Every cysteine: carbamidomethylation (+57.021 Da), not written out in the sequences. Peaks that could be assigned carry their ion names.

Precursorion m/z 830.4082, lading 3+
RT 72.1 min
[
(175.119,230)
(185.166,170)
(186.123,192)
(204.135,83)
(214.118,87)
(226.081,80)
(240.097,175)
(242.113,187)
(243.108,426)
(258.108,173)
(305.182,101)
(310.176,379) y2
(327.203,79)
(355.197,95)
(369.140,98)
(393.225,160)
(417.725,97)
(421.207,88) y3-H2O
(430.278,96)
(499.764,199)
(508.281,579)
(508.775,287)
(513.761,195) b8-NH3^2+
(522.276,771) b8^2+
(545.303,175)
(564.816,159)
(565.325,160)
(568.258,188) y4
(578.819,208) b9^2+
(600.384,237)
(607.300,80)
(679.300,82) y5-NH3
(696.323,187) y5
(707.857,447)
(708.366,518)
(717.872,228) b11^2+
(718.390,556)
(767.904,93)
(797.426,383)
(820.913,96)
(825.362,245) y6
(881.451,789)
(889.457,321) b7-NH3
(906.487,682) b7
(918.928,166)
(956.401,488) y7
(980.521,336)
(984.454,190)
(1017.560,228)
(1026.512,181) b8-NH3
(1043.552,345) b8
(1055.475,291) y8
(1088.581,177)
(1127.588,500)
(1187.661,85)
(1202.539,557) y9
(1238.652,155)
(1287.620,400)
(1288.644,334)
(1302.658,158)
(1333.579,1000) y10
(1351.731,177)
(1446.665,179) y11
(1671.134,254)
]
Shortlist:
- KLQQFFNHIMFVMEQEEYK (prob. 0.99)
Monoisotopic mass: 2488.1919 Da; Error: +4.4 ppm; Precursor neutral mass: 2488.203 Da

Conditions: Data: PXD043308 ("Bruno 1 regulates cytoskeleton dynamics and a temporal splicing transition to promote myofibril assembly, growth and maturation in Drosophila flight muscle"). Taxonomy: Drosophila melanogaster. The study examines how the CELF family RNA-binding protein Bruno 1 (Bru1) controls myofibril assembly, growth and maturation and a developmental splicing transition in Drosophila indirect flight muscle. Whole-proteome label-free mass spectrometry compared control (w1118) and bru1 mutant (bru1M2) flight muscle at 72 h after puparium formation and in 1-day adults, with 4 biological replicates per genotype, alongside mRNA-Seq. Proteins were digested with trypsin. The measurements used Q Exactive HF as the mass spectrometer and HCD for fragmentation.